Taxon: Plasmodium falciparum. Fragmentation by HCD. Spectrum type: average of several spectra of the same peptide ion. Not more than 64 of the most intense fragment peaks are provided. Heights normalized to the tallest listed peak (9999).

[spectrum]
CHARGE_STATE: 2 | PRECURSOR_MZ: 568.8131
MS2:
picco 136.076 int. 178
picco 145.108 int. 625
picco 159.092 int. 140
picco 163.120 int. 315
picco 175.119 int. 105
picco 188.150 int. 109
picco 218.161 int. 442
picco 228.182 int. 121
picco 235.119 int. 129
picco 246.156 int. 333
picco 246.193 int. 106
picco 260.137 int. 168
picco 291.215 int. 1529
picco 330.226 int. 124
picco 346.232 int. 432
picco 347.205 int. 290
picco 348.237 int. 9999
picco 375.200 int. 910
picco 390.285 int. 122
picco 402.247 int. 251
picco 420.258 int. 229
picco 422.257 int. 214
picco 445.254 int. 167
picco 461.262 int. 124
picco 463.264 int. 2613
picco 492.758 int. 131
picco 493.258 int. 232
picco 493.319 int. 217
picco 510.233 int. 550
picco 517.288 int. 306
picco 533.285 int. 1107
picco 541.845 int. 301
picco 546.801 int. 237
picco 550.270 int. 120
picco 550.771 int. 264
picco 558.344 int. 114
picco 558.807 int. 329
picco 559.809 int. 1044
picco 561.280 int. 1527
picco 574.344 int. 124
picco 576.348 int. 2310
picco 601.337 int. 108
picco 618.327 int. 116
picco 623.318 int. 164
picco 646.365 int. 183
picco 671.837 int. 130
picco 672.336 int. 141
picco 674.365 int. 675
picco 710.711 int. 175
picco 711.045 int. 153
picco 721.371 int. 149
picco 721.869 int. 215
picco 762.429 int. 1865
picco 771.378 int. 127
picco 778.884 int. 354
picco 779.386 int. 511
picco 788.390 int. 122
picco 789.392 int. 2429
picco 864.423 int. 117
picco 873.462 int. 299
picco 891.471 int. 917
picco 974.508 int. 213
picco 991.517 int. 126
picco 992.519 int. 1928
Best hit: [iTRAQ4plex]-TEWLDGK[iTRAQ4plex] [confident]
Mods: an iTRAQ 4-plex tag on the N-terminus and an iTRAQ 4-plex tag on K7 | Monoisotopic mass: 1135.6117 Da | Cleavages seen: 6 of 6
Fragment assignments: {"cleaved tag": 145.108, "immonium W": 159.092, "a1+": 218.161, "b1+": 246.156, "y1+": 291.215, "y2-H2O+": 330.226, "a2+": 347.205, "y2+": 348.237, "b2+": 375.200, "y3-H2O+": 445.254, "y3+": 463.264, "a3+": 533.285, "y4-H2O+": 558.344, "precursor-H2O++": 559.809, "b3+": 561.280, "y4+": 576.348, "a4+": 646.365, "b4+": 674.365, "y5+": 762.429, "b5-H2O+": 771.378, "b5+": 789.392, "y6-H2O+": 873.462, "y6+": 891.471}